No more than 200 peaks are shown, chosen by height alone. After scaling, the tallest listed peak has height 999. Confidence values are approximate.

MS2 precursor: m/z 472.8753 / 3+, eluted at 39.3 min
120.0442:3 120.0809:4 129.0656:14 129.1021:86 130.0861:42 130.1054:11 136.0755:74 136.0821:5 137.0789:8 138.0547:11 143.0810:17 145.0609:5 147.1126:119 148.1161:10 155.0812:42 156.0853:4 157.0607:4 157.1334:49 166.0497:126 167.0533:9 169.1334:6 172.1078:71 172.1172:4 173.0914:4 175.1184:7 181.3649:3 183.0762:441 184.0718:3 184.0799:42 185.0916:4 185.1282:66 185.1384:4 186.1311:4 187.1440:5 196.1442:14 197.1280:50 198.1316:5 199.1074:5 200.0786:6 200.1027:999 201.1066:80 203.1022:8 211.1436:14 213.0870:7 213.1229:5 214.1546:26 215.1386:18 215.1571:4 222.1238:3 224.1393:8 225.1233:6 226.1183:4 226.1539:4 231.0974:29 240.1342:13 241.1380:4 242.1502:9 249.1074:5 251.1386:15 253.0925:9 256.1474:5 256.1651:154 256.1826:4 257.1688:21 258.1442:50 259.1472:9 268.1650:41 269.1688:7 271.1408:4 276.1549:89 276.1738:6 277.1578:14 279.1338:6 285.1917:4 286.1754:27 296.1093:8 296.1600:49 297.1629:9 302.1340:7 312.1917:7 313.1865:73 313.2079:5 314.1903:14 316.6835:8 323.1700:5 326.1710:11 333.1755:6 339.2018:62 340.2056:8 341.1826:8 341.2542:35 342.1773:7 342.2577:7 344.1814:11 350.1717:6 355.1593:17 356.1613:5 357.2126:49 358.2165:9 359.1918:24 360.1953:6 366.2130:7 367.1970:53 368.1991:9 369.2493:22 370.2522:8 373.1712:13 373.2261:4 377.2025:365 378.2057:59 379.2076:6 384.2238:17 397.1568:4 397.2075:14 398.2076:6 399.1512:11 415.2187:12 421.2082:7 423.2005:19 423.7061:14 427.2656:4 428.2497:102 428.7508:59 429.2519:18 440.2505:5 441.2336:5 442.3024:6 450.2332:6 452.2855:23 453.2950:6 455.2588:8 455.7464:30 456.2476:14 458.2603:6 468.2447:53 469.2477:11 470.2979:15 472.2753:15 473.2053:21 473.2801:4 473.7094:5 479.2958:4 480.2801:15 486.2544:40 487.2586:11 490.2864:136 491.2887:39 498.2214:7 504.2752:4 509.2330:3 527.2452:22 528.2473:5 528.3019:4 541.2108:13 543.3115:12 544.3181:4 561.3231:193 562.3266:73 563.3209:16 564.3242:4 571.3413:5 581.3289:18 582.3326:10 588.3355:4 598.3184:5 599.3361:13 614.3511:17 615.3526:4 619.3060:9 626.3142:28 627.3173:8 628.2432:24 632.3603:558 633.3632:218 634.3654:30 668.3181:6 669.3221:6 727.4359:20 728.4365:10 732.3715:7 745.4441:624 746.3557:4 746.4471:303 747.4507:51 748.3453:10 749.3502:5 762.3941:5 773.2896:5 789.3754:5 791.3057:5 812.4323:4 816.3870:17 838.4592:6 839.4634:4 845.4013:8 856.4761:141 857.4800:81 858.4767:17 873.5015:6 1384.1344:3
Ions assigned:
147.1126  y1
296.1093  y2
397.1568  y3
541.2108  y5
628.2432  y6
791.3057  y7
226.1539  b2
527.2452  b5
626.3142  b6
789.3754  b7
129.1021  y1-H2O
130.0861  y1-NH3
773.2896  y7-H2O
509.2330  b5-H2O
598.3184  a6
136.0755  imm(Y)
130.1054  y1-H2O M+1
137.0789  imm(Y) M+1
148.1161  y1 M+1
528.2473  b5 M+1
627.3173  b6 M+1
Best hit: KPGDEVYSGSTC(mmts)K
Certainty: good, 90%
Chemical formula: C58H93N15O22S2
Calculated mass: 1415.6061 Da
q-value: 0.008
Precursor neutral mass: 1415.604 Da
Another precursor seems to contribute: AQIAAITEK [z=2] - b2 200.1027, y2 276.1549, b3 313.1865, y3 377.2025, b4 384.2238, b5 455.2588, y4 490.2864, y5 561.3231, y6 632.3603, y7 745.4441, y8 873.5015

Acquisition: The sample comes from Marchantia polymorpha. Cleaved with trypsin. Note that the data were acquired on Orbitrap Exploris 480 with HCD fragmentation.